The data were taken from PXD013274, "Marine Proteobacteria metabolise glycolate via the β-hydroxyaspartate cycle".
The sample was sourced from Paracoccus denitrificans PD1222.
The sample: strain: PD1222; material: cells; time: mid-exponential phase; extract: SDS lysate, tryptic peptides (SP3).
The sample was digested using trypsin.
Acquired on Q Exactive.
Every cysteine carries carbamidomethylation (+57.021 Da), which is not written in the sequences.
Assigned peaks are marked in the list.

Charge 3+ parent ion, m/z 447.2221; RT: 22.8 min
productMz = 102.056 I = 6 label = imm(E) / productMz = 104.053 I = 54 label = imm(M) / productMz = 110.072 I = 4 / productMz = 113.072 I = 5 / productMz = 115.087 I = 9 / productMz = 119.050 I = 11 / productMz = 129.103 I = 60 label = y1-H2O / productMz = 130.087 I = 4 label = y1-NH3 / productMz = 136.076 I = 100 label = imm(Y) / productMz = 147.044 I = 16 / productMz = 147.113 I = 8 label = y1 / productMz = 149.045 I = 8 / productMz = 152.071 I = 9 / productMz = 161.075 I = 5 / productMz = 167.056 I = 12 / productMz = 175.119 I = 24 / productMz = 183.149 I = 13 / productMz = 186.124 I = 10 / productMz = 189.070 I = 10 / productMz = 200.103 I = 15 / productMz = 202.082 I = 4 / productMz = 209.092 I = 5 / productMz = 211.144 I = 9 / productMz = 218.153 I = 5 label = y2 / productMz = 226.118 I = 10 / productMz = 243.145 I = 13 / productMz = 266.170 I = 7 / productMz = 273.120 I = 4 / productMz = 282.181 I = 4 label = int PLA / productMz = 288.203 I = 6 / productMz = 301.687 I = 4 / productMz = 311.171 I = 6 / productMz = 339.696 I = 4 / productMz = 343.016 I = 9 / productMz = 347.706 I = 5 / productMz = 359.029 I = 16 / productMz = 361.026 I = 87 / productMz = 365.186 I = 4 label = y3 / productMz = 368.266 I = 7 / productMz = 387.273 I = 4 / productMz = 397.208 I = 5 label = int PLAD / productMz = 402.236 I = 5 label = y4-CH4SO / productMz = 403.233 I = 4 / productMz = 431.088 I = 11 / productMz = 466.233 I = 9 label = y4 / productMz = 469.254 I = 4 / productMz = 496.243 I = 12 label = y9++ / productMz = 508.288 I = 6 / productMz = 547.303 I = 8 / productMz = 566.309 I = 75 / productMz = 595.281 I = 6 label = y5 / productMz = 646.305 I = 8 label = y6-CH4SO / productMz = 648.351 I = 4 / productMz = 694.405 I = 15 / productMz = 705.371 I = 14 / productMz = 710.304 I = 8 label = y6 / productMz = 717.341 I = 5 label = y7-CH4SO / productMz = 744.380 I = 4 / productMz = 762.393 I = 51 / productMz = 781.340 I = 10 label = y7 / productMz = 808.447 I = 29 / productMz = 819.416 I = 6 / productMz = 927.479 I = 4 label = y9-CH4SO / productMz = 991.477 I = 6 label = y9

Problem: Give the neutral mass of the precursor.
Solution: Evaluating 3 × (m/z − 1.00728) gives 1338.644 Da.

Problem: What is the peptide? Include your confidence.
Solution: YGKPLADETM(ox)AK (99%)